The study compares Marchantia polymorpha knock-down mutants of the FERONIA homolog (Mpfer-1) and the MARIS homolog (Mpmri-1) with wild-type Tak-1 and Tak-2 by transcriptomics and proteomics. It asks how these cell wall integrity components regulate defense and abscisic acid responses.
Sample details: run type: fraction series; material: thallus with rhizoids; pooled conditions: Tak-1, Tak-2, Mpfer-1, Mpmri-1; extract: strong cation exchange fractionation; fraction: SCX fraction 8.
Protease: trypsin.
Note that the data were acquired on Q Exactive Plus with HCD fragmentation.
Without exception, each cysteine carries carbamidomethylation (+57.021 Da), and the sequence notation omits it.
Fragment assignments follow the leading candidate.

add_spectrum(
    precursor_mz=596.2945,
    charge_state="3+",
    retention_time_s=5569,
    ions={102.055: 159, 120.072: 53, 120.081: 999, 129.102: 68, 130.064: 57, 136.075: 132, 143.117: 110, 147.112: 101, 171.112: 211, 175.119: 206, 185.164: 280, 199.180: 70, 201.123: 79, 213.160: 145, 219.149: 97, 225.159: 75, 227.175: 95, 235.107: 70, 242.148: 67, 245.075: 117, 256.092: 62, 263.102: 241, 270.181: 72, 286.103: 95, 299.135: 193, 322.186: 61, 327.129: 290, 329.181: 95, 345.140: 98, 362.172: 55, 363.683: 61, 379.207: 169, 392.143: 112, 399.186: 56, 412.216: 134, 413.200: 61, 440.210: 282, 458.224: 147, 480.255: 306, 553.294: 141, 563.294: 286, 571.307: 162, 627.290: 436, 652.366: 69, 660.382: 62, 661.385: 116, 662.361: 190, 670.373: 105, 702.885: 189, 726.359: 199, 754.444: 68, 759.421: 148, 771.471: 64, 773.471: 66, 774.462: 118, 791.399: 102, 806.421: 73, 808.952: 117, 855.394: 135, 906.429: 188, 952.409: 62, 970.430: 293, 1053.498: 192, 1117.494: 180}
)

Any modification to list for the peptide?
Yes, it has oxidation on M12.

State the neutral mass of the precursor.
Mass (neutral) 1785.862 Da, computed as (m/z − 1.00728) × 3.

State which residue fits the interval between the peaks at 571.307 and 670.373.
Subtraction gives 99.066, which matches the residue mass of valine (V) (99.068).

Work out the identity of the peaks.
* 102.06 = a1
* 120.08 = imm F
* 175.12 = y1
* 185.16 = internal LV-CO
* 199.18 = internal LL-CO
* 213.16 = internal LV
* 227.18 = internal LL
* 235.11 = internal FD-CO
* 242.15 = internal GAL
* 245.08 = internal DE
* 256.09 = b3-H2O
* 263.10 = internal FD
* 322.19 = y2
* 327.13 = b4-H2O
* 329.18 = internal SGAL
* 345.14 = b4
* 362.17 = internal VFD
* 363.68 = y6++
* 379.21 = y3
* 392.14 = internal FDE
* 440.21 = b5-H2O
* 458.22 = b5
* 480.26 = y4
* 553.29 = b6-H2O
* 563.29 = y5-CH4SO
* 571.31 = b6
* 627.29 = y5
* 652.37 = b7-H2O
* 662.36 = y6-CH4SO
* 670.37 = b7
* 726.36 = y6
* 791.40 = y7-CH4SO
* 855.39 = y7
* 906.43 = y8-CH4SO
* 952.41 = y8-H2O
* 970.43 = y8
* 1053.50 = y9-CH4SO
* 1117.49 = y9

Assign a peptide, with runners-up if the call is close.
ESGALLVFDEVM[Oxidation]TGFR
Probability: 0.99